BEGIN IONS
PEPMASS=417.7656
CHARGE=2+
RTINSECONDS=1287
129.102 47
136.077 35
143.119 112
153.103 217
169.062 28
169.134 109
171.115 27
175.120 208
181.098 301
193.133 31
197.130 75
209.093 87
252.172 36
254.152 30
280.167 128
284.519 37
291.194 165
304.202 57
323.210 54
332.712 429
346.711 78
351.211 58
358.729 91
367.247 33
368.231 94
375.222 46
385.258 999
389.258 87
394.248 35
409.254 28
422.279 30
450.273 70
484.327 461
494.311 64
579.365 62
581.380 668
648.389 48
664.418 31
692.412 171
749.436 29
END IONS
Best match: GLT(-18.01)PVPIR
P(correct): 90%
Modified residues: dehydration on T3; Calculated monoisotopic mass: 833.5123 Da; Share of listed intensity explained: 80%; Bonds covered: 6 of 7; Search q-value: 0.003; Order not shown by the fragments: P6-I7
Peak identities:
143.119	a2
153.103	b2-H2O
169.134	int. LT(-18.01)-CO
171.115	b2
175.120	y1
181.098	int. T(-18.01)P
197.130	int. LT(-18.01)
254.152	b3
280.167	int. T(-18.01)PV
291.194	y5²⁺
332.712	y6²⁺
367.247	y3-H2O
368.231	y3-NH3
385.258	y3
389.258	y7²⁺
409.254	parent-NH3²⁺
422.279	a5
450.273	b5
484.327	y4
581.380	y5
664.418	y6

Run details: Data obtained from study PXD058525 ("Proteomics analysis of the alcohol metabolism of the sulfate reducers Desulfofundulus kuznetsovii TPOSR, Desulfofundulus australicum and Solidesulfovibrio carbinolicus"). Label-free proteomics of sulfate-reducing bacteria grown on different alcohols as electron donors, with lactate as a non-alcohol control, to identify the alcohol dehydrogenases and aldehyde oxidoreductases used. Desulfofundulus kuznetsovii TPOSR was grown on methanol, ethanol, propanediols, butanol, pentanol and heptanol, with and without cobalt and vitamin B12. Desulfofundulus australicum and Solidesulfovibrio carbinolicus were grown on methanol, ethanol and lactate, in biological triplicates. Sample details: material: cells; genotype: wild type; treatment: electron donor: methanol; dose: 20 mM; medium: sulfate basal medium with cobalt and vitamin B12; time: mid-exponential phase. The sample was digested using trypsin. Which instrument and fragmentation? Orbitrap Exploris 480 and HCD.